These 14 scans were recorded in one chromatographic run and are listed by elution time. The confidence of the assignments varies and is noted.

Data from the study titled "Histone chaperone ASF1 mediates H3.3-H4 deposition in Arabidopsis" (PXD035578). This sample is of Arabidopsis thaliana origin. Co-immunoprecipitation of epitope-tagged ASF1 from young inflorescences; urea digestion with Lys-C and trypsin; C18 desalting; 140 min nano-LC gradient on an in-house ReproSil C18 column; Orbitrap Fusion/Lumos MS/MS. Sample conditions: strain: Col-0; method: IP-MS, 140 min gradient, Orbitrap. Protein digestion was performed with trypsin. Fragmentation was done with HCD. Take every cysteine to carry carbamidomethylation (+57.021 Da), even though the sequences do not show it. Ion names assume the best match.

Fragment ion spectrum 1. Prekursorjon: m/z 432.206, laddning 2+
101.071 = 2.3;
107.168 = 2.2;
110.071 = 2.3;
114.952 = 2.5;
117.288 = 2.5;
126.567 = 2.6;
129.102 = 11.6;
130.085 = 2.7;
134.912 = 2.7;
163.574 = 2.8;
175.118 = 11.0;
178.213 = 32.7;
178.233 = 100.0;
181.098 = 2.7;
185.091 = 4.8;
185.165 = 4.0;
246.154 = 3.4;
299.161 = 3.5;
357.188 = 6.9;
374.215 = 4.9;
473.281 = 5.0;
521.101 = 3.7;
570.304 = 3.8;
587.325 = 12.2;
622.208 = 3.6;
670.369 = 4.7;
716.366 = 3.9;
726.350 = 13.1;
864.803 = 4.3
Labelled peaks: 175.118 = y1 +R | 246.154 = y2 +A | 374.215 = y3 +Q | 473.281 = y4 +V | 587.325 = y5 +N | 716.366 = y6 +E | 357.188 = y3-NH3 | 570.304 = y5-NH3 | 101.071 = immonium Q
Peptide: M(ox)ENVQAR - near certain

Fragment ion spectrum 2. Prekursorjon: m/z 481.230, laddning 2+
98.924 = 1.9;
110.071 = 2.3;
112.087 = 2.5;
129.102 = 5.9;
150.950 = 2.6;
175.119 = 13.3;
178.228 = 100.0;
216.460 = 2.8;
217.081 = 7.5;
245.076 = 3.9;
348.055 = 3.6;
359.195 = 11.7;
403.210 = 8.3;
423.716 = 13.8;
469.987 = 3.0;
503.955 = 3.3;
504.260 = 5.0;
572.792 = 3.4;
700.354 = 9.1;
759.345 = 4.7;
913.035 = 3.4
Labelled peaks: 175.119 = y1 +R | 403.210 = y3 +PM | 504.260 = y4 +T | 359.195 = y6^2+ +GR | 423.716 = y7^2+ +E | 245.076 = b2 +DE | 700.354 = y6-NH3 | 217.081 = a2 | 112.087 = immonium R-NH3
Peptide: DEGRTPMR - very likely

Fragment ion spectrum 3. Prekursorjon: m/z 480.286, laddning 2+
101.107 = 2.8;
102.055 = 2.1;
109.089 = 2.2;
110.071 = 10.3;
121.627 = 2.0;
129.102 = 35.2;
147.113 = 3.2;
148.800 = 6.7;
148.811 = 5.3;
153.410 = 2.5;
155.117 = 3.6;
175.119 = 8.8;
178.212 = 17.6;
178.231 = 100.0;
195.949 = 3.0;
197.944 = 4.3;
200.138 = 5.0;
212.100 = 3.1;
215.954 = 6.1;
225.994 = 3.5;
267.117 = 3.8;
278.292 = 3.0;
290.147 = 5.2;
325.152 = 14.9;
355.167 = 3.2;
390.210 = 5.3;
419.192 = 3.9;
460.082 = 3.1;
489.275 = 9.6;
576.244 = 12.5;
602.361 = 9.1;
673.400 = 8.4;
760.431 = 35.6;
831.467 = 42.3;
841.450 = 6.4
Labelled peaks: 147.113 = y1 +K | 602.361 = y5 | 673.400 = y6 +A | 760.431 = y7 +S | 831.467 = y8 +A | 200.138 = b2 +KA | 129.102 = y1-H2O | 101.107 = a1
Peptide: KASARLDAK - very likely

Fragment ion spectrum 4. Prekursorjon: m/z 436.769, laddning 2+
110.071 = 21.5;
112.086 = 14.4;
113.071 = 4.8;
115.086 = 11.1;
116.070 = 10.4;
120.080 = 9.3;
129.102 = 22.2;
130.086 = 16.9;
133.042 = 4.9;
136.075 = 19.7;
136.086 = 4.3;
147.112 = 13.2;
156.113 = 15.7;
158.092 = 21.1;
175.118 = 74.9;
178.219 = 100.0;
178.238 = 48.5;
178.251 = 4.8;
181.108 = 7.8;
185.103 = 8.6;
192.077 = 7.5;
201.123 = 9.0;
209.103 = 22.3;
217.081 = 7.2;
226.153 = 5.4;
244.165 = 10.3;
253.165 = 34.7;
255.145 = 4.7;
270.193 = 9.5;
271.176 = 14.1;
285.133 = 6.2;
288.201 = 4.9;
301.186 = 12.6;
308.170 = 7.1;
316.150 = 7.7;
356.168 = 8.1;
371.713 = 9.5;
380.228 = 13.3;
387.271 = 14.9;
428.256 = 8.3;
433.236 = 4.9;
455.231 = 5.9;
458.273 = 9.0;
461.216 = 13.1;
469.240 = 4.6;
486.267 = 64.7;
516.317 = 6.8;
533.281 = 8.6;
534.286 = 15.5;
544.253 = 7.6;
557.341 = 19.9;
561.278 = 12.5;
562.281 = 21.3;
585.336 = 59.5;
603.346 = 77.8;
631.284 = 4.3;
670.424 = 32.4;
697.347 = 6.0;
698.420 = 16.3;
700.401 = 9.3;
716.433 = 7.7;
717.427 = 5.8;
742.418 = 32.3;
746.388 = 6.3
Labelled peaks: 175.118 = y1 +R | 288.201 = y2 +I | 387.271 = y3 +V | 516.317 = y4 +E | 603.346 = y5 +S | 716.433 = y6 +I | 270.193 = b2 +RI | 486.267 = b4 +SE | 585.336 = b5 +V | 698.420 = b6 +I | 158.092 = y1-NH3 | 271.176 = y2-NH3 | 253.165 = b2-NH3 | 469.240 = b4-NH3 | 458.273 = a4 | 557.341 = a5 | 670.424 = a6 | 428.256 = prec-NH3^2+ | 316.150 = int(SEV) | 112.086 = immonium R-NH3
Peptide: RISEVIR - likely; alternatively IRSVELR - long shot
More than one peptide fits the precursor and some of the fragments.

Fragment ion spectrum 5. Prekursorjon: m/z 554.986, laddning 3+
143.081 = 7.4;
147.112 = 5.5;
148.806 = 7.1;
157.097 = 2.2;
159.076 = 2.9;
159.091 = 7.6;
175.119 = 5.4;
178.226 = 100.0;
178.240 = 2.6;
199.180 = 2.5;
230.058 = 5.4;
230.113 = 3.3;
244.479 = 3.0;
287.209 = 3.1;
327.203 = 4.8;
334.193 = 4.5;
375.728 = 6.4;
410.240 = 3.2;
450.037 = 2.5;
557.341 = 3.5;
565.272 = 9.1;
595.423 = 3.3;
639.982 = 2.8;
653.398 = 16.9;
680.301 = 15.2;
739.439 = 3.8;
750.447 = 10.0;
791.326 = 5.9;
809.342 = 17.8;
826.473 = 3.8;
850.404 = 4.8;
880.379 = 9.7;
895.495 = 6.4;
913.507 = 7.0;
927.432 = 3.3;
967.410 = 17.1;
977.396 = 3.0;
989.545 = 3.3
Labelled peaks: 147.112 = y1 +K | 653.398 = y6 | 327.203 = y6^2+ | 750.447 = y7 +P | 375.728 = y7^2+ | 739.439 = b7 | 826.473 = b8 +S | 913.507 = b9 +S | 410.240 = y8-H2O^2+ | 895.495 = b9-H2O
Peptide: KPLETLGSSPPPPSKK - very likely

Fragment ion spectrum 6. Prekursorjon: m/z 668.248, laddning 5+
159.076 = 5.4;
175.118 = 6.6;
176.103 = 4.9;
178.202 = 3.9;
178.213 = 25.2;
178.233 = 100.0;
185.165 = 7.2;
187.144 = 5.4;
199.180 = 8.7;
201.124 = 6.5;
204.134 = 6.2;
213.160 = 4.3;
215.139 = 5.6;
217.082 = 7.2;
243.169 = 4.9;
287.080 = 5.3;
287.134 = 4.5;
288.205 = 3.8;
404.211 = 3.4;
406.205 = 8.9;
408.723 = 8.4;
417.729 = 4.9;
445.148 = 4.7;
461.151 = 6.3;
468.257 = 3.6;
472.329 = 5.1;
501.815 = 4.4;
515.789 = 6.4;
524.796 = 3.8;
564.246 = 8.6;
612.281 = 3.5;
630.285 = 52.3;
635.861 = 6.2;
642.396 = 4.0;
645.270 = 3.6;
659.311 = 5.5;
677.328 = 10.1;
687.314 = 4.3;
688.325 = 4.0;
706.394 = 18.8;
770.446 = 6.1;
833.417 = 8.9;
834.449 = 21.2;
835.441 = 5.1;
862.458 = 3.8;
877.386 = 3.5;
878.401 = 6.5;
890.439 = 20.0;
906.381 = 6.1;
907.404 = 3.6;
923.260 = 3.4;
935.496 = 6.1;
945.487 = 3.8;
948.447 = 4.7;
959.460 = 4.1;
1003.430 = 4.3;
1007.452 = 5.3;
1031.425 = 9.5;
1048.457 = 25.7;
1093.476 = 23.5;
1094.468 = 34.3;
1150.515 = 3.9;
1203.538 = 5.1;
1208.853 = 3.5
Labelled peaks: -
Peptide: no confident match

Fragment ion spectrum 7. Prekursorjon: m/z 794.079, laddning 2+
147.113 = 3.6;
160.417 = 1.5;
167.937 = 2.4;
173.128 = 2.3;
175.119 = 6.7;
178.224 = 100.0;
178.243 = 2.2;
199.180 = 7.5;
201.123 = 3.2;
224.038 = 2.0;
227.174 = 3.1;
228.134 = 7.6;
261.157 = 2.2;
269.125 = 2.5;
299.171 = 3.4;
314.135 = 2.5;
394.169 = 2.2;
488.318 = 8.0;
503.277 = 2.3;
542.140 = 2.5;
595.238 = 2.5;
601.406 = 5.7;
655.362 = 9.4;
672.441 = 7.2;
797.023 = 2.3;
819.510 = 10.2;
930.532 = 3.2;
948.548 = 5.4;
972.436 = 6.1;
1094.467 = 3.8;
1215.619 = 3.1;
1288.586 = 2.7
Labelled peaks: -
Peptide: no reliable match

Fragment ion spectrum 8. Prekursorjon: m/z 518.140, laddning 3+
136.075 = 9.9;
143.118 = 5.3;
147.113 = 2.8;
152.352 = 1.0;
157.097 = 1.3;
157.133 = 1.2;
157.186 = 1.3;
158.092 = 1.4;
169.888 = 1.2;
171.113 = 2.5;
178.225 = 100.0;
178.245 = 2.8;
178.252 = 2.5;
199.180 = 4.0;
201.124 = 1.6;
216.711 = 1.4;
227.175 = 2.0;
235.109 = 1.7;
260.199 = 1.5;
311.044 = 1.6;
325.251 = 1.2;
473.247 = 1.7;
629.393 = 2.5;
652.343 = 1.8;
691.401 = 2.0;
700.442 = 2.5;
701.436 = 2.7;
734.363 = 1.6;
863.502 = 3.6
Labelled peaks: -
Peptide: unassigned

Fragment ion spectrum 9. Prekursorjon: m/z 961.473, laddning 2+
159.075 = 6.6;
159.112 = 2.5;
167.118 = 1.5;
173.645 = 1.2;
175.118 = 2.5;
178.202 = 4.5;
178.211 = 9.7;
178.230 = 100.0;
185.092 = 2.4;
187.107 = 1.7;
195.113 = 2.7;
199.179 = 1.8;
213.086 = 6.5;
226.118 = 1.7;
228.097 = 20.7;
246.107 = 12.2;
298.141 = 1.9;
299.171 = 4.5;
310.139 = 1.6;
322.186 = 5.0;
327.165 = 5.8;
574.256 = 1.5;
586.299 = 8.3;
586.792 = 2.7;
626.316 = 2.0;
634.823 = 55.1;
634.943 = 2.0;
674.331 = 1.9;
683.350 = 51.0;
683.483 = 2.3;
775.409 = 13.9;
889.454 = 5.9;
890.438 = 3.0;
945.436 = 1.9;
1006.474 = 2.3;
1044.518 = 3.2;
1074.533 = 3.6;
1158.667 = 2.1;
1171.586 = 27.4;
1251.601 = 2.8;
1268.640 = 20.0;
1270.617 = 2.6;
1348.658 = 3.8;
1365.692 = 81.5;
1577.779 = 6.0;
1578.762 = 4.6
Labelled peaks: -
Peptide: no peptide assigned

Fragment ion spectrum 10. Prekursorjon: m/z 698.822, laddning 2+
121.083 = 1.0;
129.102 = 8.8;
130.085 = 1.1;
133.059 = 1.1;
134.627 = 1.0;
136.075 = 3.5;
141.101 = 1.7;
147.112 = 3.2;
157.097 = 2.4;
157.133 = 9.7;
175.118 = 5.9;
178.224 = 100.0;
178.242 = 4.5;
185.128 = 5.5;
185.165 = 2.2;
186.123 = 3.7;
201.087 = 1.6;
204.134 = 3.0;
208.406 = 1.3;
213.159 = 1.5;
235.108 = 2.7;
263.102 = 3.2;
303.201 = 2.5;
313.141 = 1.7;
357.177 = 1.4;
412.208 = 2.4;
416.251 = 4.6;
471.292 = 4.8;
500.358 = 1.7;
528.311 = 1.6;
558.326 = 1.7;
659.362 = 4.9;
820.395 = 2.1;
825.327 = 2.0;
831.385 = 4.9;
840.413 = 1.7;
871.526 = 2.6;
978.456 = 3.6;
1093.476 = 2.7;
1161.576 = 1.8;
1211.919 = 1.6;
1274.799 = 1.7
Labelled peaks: 147.112 = y1 +K | 416.251 = y4 +PTA | 831.385 = y8 | 978.456 = y9 +F | 1093.476 = y10 +D | 157.097 = b2 +GV | 130.085 = y1-NH3 | 129.102 = a2
Peptide: GVFDFGDENPTAK - very likely

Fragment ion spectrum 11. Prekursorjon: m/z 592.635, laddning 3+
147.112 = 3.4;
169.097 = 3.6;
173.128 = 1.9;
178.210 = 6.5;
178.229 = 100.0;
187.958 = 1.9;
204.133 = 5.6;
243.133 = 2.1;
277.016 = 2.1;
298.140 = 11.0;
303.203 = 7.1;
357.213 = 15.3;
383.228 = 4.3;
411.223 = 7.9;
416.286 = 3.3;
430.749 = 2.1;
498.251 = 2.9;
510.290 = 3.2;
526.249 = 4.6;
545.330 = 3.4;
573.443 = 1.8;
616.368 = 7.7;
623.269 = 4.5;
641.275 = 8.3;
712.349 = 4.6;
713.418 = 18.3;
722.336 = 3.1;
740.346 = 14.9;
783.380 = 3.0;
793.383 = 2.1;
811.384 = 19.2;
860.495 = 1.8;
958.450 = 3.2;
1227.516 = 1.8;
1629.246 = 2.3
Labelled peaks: -
Peptide: unknown

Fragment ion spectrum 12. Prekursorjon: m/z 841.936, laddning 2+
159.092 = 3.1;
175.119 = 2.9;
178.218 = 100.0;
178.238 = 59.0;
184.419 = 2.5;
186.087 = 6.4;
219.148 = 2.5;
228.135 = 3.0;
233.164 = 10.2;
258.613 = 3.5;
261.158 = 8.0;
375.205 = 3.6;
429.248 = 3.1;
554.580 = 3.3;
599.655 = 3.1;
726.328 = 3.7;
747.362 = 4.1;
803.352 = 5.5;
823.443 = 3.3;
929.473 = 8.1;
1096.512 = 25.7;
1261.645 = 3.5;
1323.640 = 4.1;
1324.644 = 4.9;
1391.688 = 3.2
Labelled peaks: 726.328 = y6 | 1096.512 = y10 | 1323.640 = y13 +GGL | 261.158 = b2 +IF | 233.164 = a2 | 1324.644 = y13 isotope
Peptide: IFVGGLPSSVTESDFK - very likely

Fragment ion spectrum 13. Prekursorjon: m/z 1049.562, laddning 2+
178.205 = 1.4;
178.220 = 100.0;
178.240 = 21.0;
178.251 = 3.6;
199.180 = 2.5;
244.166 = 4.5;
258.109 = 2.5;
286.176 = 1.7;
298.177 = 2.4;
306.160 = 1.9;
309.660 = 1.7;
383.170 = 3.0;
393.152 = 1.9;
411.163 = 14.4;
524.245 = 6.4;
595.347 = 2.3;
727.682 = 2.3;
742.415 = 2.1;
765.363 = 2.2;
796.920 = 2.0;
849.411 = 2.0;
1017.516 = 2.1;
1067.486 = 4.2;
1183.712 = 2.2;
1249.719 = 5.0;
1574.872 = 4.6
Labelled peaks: 244.166 = y2 +PK | 1249.719 = y12 | 1574.872 = y15 +PLD | 411.163 = b4 | 524.245 = b5 +I | 849.411 = b8 +PLD | 393.152 = b4-H2O | 383.170 = a4
Peptide: (ac)-GSSHIPLDPSLNPSPSLIPK - toss-up

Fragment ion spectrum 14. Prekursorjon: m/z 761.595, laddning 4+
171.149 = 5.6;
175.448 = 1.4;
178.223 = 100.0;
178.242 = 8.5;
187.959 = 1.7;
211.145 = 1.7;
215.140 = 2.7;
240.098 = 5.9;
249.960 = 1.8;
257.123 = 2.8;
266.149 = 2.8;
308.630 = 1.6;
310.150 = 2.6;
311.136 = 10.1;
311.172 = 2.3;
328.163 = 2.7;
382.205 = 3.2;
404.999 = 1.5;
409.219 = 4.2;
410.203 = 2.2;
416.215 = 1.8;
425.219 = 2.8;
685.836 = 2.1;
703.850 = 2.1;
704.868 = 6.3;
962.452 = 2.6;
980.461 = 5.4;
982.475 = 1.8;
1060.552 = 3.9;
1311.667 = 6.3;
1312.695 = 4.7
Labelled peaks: -
Peptide: no peptide assigned